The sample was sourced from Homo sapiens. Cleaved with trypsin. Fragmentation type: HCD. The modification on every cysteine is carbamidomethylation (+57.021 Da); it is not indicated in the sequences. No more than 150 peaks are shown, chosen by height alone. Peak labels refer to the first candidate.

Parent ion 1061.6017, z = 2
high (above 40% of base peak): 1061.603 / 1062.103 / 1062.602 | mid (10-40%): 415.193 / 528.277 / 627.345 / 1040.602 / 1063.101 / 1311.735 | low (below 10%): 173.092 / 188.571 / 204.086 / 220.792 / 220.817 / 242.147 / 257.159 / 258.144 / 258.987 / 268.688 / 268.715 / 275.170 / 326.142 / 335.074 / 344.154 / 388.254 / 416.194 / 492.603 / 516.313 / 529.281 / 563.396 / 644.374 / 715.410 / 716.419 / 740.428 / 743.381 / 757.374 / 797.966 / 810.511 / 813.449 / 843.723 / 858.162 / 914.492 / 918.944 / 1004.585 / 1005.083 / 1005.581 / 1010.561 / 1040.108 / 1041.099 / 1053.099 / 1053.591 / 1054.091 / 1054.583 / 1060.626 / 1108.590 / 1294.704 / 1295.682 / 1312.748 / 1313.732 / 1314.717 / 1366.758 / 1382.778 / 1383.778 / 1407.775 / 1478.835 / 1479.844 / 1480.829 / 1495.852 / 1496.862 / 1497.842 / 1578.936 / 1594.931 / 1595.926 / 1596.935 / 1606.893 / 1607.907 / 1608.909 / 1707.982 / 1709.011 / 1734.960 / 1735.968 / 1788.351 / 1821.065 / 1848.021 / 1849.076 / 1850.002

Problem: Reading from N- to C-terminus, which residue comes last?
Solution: Lysine, i.e. K.

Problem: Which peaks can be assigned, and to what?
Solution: 275.170 (y2) | 388.254 (y3) | 516.313 (y4) | 644.374 (y5) | 715.410 (y6) | 1311.735 (y11) | 1382.778 (y12) | 1495.852 (y13) | 1594.931 (y14) | 797.966 (y14^2) | 1707.982 (y15) | 1004.585 (y18^2) | 344.154 (b3) | 415.193 (b4) | 528.277 (b5) | 627.345 (b6) | 740.428 (b7) | 1294.704 (b12) | 1407.775 (b13) | 1478.835 (b14) | 1606.893 (b15) | 1734.960 (b16) | 1848.021 (b17) | 257.159 (y2-H2O) | 258.144 (y2-NH3) | 326.142 (b3-H2O) | 1053.099 (prec-NH3^2) | 1061.603 (prec^2) | 242.147 (internal-QI) | 416.194 (b4 isotope) | 529.281 (b5 isotope) | 716.419 (y6 isotope) | 1005.083 (y18^2 isotope) | 1005.581 (y18^2 2nd isotope) | 1062.103 (prec^2 isotope) | 1062.602 (prec^2 2nd isotope) | 1063.101 (prec^2 3rd isotope) | 1312.748 (y11 isotope) | 1383.778 (y12 isotope) | 1479.844 (b14 isotope) | 1496.862 (y13 isotope) | 1595.926 (y14 isotope) | 1596.935 (y14 2nd isotope) | 1607.907 (b15 isotope) | 1608.909 (b15 2nd isotope) | 1735.968 (b16 isotope)

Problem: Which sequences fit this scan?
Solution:
1. (+43.01)-ATQALVLAPTRELAQQIQK (prob. 99%)

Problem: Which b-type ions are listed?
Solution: b3, b4, b5, b6, b7, b12, b13, b14, b15, b16 and b17.

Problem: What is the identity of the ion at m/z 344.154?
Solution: You are looking at b3 at m/z 344.154, which corresponds to the first 3 residues (ATQ), charge 1+.